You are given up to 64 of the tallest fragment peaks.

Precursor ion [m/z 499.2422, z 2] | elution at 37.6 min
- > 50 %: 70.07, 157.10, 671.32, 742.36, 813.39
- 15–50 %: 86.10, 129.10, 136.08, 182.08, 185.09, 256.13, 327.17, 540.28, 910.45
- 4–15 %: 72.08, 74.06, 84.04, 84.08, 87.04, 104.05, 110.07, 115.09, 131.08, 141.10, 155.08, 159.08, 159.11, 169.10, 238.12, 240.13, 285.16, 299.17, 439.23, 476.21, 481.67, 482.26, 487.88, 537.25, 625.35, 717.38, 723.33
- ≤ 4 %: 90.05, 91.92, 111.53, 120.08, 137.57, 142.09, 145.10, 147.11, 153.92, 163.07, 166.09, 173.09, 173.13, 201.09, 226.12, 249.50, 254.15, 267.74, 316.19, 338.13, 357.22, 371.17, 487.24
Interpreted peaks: 182.08 (y1), 439.23 (y3), 540.28 (y4), 671.32 (y5), 742.36 (y6), 813.39 (y7), 910.45 (y8), 185.09 (b2), 256.13 (b3), 327.17 (b4), 238.12 (b3-H2O), 157.10 (a2), 299.17 (a4), 141.10 (internal PA-CO), 169.10 (internal PA), 240.13 (internal PAA), 371.17 (internal PAAM), 70.07 (immonium P), 74.06 (immonium T), 104.05 (immonium M), 136.08 (immonium Y)
Top candidate: SPAAMTTRY
Assignment confidence: 0.99
Modifications: none | Chemical formula: C42H68N12O14S | Calculated monoisotopic mass: 996.4699 Da | Matched intensity: 74% | From protein: Amine oxidase [copper-containing] 3 (AOC3, Q16853) | Species: Homo sapiens | Order not fixed by the main ion series: T7-R8

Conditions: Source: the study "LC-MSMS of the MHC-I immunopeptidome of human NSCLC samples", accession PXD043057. Species: Homo sapiens. The sample: material: lung tumor tissue; clinical group: non-small cell lung carcinoma; extract: MHC class I immunoprecipitation (W6/32), eluted peptides. Was there a digestion step? No, the peptides were measured without protease treatment. The instrument used was orbitrap.